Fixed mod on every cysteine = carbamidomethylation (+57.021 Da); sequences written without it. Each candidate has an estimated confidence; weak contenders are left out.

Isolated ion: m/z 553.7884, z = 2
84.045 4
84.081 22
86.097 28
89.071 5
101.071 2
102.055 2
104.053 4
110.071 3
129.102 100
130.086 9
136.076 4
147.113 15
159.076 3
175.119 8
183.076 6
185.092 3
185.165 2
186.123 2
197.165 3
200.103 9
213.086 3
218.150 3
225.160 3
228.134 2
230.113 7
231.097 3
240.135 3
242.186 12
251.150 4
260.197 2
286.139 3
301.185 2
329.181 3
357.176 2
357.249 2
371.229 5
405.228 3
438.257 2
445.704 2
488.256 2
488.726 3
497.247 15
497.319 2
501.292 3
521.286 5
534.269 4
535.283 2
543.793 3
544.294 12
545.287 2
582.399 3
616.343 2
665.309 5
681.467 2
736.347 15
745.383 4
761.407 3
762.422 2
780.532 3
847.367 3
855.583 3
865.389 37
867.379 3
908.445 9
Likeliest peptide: LKEAMEVMR
Probability correct: 99%
PTMs: none
Formula: C46H83N13O14S2
Theoretical neutral mass: 1105.5624 Da
Matched intensity: 38%
Bond coverage: 7 of 8
Measured neutral mass: 1105.562 Da
Identified fragments:
- E-H2O immonium, 84.045
- K-NH3 immonium, 84.081
- L/I immonium, 86.097
- E immonium, 102.055
- M immonium, 104.053
- y1, 175.119
- b2-NH3, 225.160
- b2, 242.186
- KEA internal, 329.181
- b3, 371.229
- y3, 405.228
- y8²⁺, 497.247
- y4, 534.269
- y5, 665.309
- y6, 736.347
- y7, 865.389

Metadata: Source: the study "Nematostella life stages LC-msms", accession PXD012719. Derived from Nematostella vectensis. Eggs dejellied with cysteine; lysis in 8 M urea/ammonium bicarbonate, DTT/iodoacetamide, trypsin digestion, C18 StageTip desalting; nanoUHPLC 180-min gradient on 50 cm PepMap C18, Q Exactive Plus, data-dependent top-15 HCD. Proteolytic enzyme: trypsin. Frag. method: HCD.